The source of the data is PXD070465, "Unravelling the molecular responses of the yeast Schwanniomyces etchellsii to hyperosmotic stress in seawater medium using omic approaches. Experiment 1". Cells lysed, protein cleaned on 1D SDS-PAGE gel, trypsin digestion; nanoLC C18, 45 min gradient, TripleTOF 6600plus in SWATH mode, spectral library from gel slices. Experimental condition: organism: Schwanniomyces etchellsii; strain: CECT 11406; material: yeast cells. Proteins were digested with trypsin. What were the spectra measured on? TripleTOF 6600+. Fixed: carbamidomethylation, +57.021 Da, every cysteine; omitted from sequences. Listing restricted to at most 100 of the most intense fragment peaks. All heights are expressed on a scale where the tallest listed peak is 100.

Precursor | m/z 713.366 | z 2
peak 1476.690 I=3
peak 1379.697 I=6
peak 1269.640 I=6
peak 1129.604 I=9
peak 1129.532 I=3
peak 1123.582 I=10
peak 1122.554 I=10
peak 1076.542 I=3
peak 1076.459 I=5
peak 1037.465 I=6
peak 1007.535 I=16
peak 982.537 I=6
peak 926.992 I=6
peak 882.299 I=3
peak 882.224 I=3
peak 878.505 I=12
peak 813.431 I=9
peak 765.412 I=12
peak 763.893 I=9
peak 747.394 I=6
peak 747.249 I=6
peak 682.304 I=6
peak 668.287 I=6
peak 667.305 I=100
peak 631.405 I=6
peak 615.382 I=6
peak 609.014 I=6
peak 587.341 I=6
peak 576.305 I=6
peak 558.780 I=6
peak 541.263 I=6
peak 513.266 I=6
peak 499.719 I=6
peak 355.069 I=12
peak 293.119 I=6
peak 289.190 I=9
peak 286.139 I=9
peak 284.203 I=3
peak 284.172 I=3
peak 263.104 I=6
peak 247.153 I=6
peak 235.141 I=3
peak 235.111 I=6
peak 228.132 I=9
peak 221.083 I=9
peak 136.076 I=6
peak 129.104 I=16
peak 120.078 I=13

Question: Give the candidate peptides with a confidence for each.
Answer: GVFDEIESIFAAK, probability 99%

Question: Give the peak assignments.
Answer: immonium F (120.078), a2 (129.104), y3 (289.190), y7-18 (747.394), y7 (765.412), y8 (878.505), y9 (1007.535), y10 (1122.554), y11 (1269.640)

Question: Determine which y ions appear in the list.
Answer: y3, y7, y8, y9, y10 and y11.

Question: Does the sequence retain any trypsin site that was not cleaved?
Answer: No.

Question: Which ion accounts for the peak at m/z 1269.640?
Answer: Identity of m/z 1269.640: y11 - the last 11 residues (FDEIESIFAAK), charge 1+.